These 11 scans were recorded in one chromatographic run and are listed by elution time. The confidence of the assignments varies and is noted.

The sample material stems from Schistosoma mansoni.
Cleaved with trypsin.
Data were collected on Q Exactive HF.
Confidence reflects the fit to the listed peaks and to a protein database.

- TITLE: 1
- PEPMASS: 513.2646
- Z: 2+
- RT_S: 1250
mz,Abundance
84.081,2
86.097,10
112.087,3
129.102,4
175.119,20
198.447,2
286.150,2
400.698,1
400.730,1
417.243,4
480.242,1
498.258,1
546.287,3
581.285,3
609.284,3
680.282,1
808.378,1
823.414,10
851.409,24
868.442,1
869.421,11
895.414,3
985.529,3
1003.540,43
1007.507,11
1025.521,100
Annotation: 175.119 -> y1, 417.243 -> y3, 546.287 -> y4, 480.242 -> b4, 609.284 -> b5, 851.409 -> b7, 286.150 -> y2-18, 680.282 -> y5-17, 808.378 -> y6-17, 895.414 -> y7-17, 581.285 -> a5, 823.414 -> a7, 1025.521 -> prec, 84.081 -> Imm-K-17, 86.097 -> Imm-L/I, 112.087 -> Imm-R-17
First choice: LSKEEIER, carrying a sodium ion in place of a proton (+21.982 Da) at an undetermined site
Probability correct: 40%
Alternative assignments: none of these, probability 60%
Observed mass: 1024.515 Da

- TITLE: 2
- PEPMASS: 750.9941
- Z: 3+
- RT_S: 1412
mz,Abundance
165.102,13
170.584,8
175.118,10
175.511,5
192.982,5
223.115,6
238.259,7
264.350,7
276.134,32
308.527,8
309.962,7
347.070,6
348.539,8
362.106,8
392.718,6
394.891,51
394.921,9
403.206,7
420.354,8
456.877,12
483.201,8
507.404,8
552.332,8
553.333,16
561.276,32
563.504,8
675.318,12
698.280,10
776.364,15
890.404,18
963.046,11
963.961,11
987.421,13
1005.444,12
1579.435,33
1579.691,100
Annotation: 175.118 -> y1, 403.206 -> y3, 561.276 -> y5, 675.318 -> y6, 776.364 -> y7, 890.404 -> y8, 1005.444 -> y9, 276.134 -> b2, 987.421 -> y9-18
First choice: FQENGQTNNNVN[Deamidated]NTNSANNR
Probability correct: 45%
Alternative assignments: FQEN[Deamidated]GQTNNNVNNTNSANNR, probability 25%; FQENGQTNNN[Deamidated]VNNTNSANNR, probability 5%; FQENGQTNN[Deamidated]NVNNTNSANNR, probability 5%; none of these, probability 20%
Observed mass: 2249.960 Da

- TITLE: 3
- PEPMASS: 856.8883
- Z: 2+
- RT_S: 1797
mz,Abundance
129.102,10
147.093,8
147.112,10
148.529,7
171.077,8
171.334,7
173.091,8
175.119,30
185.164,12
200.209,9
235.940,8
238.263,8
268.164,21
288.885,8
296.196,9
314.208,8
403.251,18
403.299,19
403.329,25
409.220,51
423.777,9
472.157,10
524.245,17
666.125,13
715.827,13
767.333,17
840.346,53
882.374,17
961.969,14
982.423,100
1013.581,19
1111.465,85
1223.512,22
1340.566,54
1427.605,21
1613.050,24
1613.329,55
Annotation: 175.119 -> y1, 409.220 -> y3, 524.245 -> y4, 767.333 -> y6, 982.423 -> y8, 1111.465 -> y9, 1340.566 -> y11, 1427.605 -> y12, 173.091 -> b2, 268.164 -> b3-18
First choice: ATISTQETNQN[Deamidated]DYAR
Probability correct: 90%
Alternative assignments: ATISTQETNQ[Deamidated]NDYAR, probability 10%
Chemical formula: C69H109N21O30
Observed mass: 1711.762 Da
Residues whose order the peaks leave open: A1-T2, T5-Q6, T8-N9, Q10-N11, Y13-A14

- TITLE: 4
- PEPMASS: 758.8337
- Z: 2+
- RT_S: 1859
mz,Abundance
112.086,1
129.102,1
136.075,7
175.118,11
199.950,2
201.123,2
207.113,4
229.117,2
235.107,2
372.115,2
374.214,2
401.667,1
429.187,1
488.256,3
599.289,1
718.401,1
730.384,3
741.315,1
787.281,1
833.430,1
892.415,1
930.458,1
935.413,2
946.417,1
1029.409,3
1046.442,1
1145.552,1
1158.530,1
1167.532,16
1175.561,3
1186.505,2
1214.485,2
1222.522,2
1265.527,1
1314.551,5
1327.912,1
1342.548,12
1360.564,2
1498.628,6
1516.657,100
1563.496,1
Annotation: 175.118 -> y1, 374.214 -> y3, 488.256 -> y4, 730.384 -> y6, 930.458 -> y8, 1145.552 -> y10, 235.107 -> b2, 372.115 -> b3, 787.281 -> b7, 1029.409 -> b9, 1214.485 -> b11, 1342.548 -> b12, 599.289 -> y5-18, 1265.527 -> y11-17, 207.113 -> a2, 1314.551 -> a12, 1516.657 -> prec, 112.086 -> Imm-R-17, 136.075 -> Imm-Y
First choice: YADSQAELENAQR with a sodium ion in place of a proton (+21.982 Da); the site is not settled
Probability correct: 90%
Observed mass: 1515.653 Da

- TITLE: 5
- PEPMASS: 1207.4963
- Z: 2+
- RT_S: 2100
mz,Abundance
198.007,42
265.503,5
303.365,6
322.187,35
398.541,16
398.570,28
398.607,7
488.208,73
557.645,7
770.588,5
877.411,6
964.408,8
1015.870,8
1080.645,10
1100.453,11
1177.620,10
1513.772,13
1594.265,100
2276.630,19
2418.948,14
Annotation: 322.187 -> y2, 488.208 -> b4, 1100.453 -> b9
First choice: RSEDPERDDEEDENM[Oxidation]IDFR as its M+1 isotope
Probability correct: 55%
Alternative assignments: none of these, probability 45%
Observed mass: 2412.978 Da (M+1 peak)

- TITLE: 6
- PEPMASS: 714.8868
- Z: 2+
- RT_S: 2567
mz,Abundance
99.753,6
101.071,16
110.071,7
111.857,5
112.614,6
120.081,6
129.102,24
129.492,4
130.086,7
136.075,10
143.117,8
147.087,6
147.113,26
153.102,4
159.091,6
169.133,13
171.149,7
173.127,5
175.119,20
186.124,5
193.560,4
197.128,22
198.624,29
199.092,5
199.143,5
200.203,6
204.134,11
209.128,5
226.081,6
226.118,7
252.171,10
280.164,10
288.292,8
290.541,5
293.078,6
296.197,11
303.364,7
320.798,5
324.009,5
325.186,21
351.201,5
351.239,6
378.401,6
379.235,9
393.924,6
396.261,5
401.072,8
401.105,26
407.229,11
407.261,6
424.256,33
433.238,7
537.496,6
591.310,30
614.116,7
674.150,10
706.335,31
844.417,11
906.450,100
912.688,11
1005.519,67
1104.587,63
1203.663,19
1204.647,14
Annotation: 147.113 -> y1, 204.134 -> y2, 433.238 -> y4, 591.310 -> y6, 706.335 -> y7, 906.450 -> y9, 1005.519 -> y10, 1104.587 -> y11, 1203.663 -> y12, 226.118 -> b2, 325.186 -> b3, 424.256 -> b4, 129.102 -> y1-18, 130.086 -> y1-17, 186.124 -> y2-18, 101.071 -> a1, 396.261 -> a4, 169.133 -> internal PV-28, 171.149 -> internal VV-28, 197.128 -> internal PV, 199.143 -> internal VV, 296.197 -> internal PVV
First choice: [Carbamidomethyl]-APVVVSIDSATQGK
Probability correct: 65%
Alternative assignments: none of these, probability 35%
Observed mass: 1427.759 Da

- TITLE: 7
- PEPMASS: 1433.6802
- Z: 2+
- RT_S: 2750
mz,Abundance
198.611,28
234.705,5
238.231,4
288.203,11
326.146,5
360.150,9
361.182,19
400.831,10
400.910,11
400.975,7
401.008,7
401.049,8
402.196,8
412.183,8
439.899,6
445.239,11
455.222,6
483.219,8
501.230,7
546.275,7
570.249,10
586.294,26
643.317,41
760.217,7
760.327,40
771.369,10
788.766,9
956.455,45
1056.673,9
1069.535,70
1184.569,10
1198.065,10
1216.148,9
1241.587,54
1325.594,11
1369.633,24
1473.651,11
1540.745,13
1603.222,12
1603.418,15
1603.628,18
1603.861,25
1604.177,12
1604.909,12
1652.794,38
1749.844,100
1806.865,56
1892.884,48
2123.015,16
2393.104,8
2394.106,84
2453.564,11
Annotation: 361.182 -> y3, 771.369 -> y7, 956.455 -> y9, 1069.535 -> y10, 1184.569 -> y11, 1241.587 -> y12, 1369.633 -> y13, 1652.794 -> y16, 1749.844 -> y17, 1806.865 -> y18, 2123.015 -> y22, 2394.106 -> y25, 360.150 -> b5, 586.294 -> b7, 643.317 -> b8, 455.222 -> b6-18, 1892.884 -> b22-18, 412.183 -> internal PQGE, 501.230 -> internal P[Oxidation]GTTGA
First choice: AGSSGIP[Oxidation]GTTGASGPP[Oxidation]GLQGDIGQQGPQGER
Probability correct: 70%
Alternative assignments: none of these, probability 30%
Observed mass: 2865.346 Da

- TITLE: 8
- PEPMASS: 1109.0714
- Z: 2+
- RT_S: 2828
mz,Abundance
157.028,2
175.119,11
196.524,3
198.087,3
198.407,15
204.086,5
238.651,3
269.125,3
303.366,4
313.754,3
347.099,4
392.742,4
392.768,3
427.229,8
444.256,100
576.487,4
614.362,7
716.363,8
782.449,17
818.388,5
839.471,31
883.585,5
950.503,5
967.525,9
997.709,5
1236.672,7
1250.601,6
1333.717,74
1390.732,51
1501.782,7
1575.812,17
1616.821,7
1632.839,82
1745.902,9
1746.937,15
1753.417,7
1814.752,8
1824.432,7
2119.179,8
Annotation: 175.119 -> y1, 444.256 -> y4, 614.362 -> y6, 782.449 -> y8, 839.471 -> y9, 967.525 -> y10, 1236.672 -> y13, 1333.717 -> y14, 1390.732 -> y15, 1575.812 -> y17, 1632.839 -> y18, 1745.902 -> y19, 1250.601 -> b15, 427.229 -> y4-17, 950.503 -> y10-17, 1501.782 -> y16-17, 198.087 -> b3-18, 269.125 -> b4-18
First choice: AGSAGQLGGQGPP[Oxidation]GVQGPAGIP[Oxidation]GVR
Probability correct: 70%
Alternative assignments: none of these, probability 30%
Observed mass: 2216.128 Da

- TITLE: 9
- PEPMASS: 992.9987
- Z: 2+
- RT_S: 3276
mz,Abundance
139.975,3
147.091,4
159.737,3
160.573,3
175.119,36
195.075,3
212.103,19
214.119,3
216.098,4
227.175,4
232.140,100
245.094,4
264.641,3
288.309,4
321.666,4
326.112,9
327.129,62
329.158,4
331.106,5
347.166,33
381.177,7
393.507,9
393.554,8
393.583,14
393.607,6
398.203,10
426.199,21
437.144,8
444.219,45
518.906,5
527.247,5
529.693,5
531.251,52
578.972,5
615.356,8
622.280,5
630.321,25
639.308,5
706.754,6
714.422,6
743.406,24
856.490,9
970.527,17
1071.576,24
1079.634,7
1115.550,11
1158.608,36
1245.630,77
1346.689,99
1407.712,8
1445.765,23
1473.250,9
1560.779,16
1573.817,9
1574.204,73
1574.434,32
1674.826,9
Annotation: 175.119 -> y1, 232.140 -> y2, 347.166 -> y3, 444.219 -> y4, 531.251 -> y5, 630.321 -> y6, 743.406 -> y7, 856.490 -> y8, 970.527 -> y9, 1071.576 -> y10, 1158.608 -> y11, 1245.630 -> y12, 1346.689 -> y13, 1445.765 -> y14, 1560.779 -> y15, 1674.826 -> y16, 214.119 -> b2, 639.308 -> b6, 329.158 -> y3-18, 622.280 -> b6-17, 212.103 -> internal NP, 216.098 -> internal TN, 227.175 -> internal LL, 327.129 -> internal PND, 426.199 -> internal PNDV, 527.247 -> internal PNDVT
First choice: VNPNDVTSSTNLLVSPN[Deamidated]GR
Probability correct: 99%
Chemical formula: C82H137N25O32
Observed mass: 1983.983 Da
Residues whose order the peaks leave open: V1-N2

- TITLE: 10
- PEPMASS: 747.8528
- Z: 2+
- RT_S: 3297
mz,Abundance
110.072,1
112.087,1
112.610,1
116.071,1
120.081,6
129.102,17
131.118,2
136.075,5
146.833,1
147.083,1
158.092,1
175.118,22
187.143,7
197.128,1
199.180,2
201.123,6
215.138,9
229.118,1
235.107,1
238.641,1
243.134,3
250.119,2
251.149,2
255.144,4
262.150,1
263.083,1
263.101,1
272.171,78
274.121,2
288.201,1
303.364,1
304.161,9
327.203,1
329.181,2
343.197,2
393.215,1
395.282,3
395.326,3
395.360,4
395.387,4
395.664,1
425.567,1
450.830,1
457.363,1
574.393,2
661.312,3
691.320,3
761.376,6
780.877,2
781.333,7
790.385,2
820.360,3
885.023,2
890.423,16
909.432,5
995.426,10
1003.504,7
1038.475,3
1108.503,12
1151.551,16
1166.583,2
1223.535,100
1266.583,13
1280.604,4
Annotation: 175.118 -> y1, 272.171 -> y2, 1280.604 -> y11, 781.333 -> b7, 995.426 -> b9, 1108.503 -> b10, 1223.535 -> b11, 158.092 -> y1-17, 255.144 -> y2-17, 201.123 -> internal SI, 229.118 -> internal DL, 329.181 -> internal SIQ, 343.197 -> internal IQT, 112.087 -> Imm-R-17
First choice: DVSIQTDVDLDPR and a sodium ion in place of a proton (+21.982 Da), position not fixed by the fragments
Probability correct: 35%
Alternative assignments: none of these, probability 65%
Observed mass: 1493.691 Da

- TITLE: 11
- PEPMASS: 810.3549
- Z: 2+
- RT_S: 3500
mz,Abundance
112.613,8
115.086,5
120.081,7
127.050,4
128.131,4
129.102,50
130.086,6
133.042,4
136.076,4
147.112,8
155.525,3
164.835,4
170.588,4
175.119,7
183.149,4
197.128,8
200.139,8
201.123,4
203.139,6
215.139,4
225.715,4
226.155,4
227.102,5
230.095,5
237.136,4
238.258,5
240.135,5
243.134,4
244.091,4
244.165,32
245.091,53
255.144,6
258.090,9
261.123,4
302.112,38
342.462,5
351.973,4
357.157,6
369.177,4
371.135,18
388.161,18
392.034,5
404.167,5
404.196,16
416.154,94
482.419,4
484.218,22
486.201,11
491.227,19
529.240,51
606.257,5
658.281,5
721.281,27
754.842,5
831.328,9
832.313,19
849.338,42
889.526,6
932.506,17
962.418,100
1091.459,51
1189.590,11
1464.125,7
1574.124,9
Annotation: 147.112 -> y1, 244.165 -> y2, 404.196 -> y3, 491.227 -> y4, 606.257 -> y5, 721.281 -> y6, 849.338 -> y7, 962.418 -> y8, 1091.459 -> y9, 245.091 -> b2, 302.112 -> b3, 416.154 -> b4, 529.240 -> b5, 658.281 -> b6, 129.102 -> y1-18, 130.086 -> y1-17, 226.155 -> y2-18, 831.328 -> y7-18, 832.313 -> y7-17, 388.161 -> a4, 215.139 -> internal LE-28, 230.095 -> internal C[Carbamidomethyl]P-28, 243.134 -> internal LE, 244.091 -> internal QD, 258.090 -> internal C[Carbamidomethyl]P, 120.081 -> Imm-F, 133.042 -> Imm-C(cam)
First choice: FN[Ammonia-loss]GNLEIQDDSC[Carbamidomethyl]PK
Probability correct: 75%
Alternative assignments: none of these, probability 25%
Observed mass: 1618.695 Da